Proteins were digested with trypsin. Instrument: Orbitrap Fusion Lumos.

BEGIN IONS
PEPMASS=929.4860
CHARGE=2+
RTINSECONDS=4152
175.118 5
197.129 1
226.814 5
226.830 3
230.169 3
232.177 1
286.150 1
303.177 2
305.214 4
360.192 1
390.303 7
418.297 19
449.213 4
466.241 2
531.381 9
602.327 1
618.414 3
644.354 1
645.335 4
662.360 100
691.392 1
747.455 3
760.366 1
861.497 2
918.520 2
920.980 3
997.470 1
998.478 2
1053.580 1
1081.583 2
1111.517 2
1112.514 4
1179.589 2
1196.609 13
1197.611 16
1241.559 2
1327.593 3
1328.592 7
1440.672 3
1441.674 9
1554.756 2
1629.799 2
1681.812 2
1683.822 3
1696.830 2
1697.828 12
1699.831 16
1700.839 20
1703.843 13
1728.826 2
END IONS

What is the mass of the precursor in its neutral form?
Result 1856.957 Da; calc: (m/z − 1.00728) × 2.

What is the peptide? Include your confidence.
(+304.21)-LLSENGYDPVYGAR [near certain]

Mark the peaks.
175.118: y1; 197.129: int. PV; 286.150: y3-NH3; 303.177: y3; 305.214: cleaved tag; 360.192: int. PVY; 390.303: a1; 418.297: b1; 449.213: y4-NH3; 466.241: y4; 531.381: b2; 618.414: b3; 645.335: y6-NH3; 662.360: y6; 747.455: b4; 760.366: y7-NH3; 861.497: b5; 918.520: b6; 997.470: y9; 1053.580: a7; 1081.583: b7; 1111.517: y10; 1179.589: b8-NH3; 1196.609: b8; 1197.611: b8 isotope; 1327.593: y12; 1440.672: y13

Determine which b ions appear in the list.
b1, b2, b3, b4, b5, b6, b7 and b8.

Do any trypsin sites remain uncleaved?
No.